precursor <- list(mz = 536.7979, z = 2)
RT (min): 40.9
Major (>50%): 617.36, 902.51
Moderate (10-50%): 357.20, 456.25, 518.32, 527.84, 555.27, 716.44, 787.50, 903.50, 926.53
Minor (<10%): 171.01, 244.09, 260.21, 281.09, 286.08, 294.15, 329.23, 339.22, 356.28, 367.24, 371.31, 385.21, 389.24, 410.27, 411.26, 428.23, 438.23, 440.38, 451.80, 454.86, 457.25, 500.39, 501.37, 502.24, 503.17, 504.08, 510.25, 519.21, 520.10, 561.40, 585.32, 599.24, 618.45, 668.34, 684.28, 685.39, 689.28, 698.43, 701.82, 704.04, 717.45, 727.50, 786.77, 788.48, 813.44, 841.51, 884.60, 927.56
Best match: AVDAVVEELK
Confidence: 99%
Molecular formula: C47H81N11O17
Precursor mass error: +0.1 ppm
Bond coverage: 8 of 9
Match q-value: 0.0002
Identified fragments:
b2	171.01
y2	260.21
b3	286.08
a4	329.23
b4	357.20
y3	389.24
a5	428.23
b5-18	438.23
y8^2+	451.80
b5	456.25
b5 isotope	457.25
y4	518.32
y4 isotope	519.21
precursor-18^2+	527.84
b6	555.27
y5	617.36
y5 isotope	618.45
b7	684.28
b7 isotope	685.39
y6	716.44
y6 isotope	717.45
y7	787.50
y7 isotope	788.48
b8	813.44
y8-18	884.60
y8	902.51
y8 isotope	903.50
b9	926.53
b9 isotope	927.56

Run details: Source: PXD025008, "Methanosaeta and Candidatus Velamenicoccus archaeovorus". Sample details: run type: fraction series; organism: Methanosaeta and Candidatus Velamenicoccus archaeovorus (enrichment culture); material: cells; medium: methanogenic medium with limonene as carbon source; extract: 10 000 S pellet (10kS cells); fraction: gel slice 04. Peptides were produced with trypsin as the protease. Instrument used: LTQ Orbitrap Velos. Fragmentation used: CID. Fragment masses are of low resolution, good to about 0.5 m/z.